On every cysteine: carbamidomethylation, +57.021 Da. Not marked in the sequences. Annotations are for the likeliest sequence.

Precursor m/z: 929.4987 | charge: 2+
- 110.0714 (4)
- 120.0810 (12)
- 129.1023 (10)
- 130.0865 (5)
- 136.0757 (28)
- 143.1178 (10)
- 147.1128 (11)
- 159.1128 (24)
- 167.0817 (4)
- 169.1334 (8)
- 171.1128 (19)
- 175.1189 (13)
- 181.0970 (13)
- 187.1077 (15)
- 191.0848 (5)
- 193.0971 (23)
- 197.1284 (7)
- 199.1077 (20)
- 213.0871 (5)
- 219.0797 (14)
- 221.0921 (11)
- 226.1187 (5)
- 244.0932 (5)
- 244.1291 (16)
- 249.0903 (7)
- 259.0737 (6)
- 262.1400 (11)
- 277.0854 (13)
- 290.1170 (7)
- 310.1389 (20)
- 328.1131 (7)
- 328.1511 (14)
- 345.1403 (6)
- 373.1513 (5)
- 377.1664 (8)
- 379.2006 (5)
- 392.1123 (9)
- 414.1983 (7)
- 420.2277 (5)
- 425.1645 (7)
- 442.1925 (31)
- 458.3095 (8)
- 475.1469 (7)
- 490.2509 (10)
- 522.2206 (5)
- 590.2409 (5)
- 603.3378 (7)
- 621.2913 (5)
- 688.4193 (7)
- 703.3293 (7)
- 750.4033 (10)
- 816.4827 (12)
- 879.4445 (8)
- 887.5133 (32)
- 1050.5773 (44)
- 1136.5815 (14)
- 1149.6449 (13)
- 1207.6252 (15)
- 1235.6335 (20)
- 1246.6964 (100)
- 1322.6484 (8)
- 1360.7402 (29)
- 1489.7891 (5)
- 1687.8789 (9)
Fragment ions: 175.1189 [y1+], 458.3095 [y4+], 688.4193 [y6+], 816.4827 [y7+], 887.5133 [y8+], 1050.5773 [y9+], 1149.6449 [y10+], 1246.6964 [y11+], 1360.7402 [y12+], 1489.7891 [y13+], 1687.8789 [y15+], 171.1128 [b2+], 143.1178 [a2+], 310.1389 [int. PTE-H2O], 328.1511 [int. PTE], 345.1403 [int. TEN], 442.1925 [int. PTEN], 136.0757 [Imm-Y]
Suggested sequence: AVPTENPVYAQMVALVR (99%)
Modifications: none | Monoisotopic mass: 1856.9819 Da | Error: +0.5 ppm | Explained intensity: 48% | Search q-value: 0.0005 | Protein match: Importin-5 (LOC118262844, A0A2H1V8C6) | Position in protein: 1058-1074

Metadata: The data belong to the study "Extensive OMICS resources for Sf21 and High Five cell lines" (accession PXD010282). Species listed for the study: Spodoptera frugiperda and Trichoplusia ni. Recorded for this sample: strain: Sf21; material: cells; extract: tryptic peptides, high pH reversed-phase prefractionated; method: MaxQuant Andromeda peak list, HCD FTMS. Enzymatic digestion was performed using trypsin. Note that fragments of known charge are reported as if singly charged.